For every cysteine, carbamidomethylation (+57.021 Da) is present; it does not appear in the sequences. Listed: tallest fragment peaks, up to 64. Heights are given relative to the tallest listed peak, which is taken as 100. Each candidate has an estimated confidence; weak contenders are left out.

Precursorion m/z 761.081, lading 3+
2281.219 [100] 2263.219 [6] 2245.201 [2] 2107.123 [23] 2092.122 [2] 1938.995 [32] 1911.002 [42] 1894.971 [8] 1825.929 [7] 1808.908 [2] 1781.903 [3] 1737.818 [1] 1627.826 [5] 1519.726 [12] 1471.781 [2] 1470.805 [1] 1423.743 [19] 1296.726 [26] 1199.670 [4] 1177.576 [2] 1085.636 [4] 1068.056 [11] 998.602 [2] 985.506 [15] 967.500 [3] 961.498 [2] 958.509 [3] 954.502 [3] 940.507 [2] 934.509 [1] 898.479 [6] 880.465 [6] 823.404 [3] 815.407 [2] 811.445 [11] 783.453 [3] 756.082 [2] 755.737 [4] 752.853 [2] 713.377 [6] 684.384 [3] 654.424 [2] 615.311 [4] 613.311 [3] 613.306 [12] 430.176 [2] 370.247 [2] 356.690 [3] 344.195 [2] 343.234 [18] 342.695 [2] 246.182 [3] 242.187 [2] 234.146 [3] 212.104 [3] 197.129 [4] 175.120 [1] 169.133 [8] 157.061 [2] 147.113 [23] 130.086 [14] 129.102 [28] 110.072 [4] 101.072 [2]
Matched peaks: y1 (147.113); y2 (246.182); y3 (343.234); y6 (654.424); y9 (998.602); y10 (1085.636); y11 (1199.670); y12 (1296.726); y14 (1470.805); b6 (613.306); b7++ (356.690); b8 (811.445); b9 (898.479); b10 (985.506); b16 (1627.826); b18 (1825.929); b19 (1938.995); b21++ (1068.056); y1-H2O (129.102); y1-NH3 (130.086); y21-H2O (2107.123); b9-H2O (880.465); b10-H2O (967.500); b18-NH3 (1808.908); b19-NH3++ (961.498); a8 (783.453); a19 (1911.002); precursor (2281.219); internal-PV-CO (169.133); internal-PV (197.129); internal-PN (212.104)
ID: RPTSNGVVSSPNSTSRPTLPVK
Chance of being right: 0.99
Modified residues: none
Elemental formula: C96H165N31O33
Source protein: SUZ RNA-binding domain-containing (SZRD1, Q7Z422)
Location: 65-86
Measured neutral mass: 2280.221 Da

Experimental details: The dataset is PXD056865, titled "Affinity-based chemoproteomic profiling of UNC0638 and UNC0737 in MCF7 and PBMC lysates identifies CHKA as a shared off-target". The sample analysed here came from Homo sapiens. Sample conditions: strain: MCF7; material: whole cell lysate; extract: affinity pull-down on immobilised UNC0965 (biotinylated UNC0638). Proteolysis was carried out with trypsin. Source instrument: Q Exactive. Fragments with a clear isotope pattern were recalculated as singly charged ions.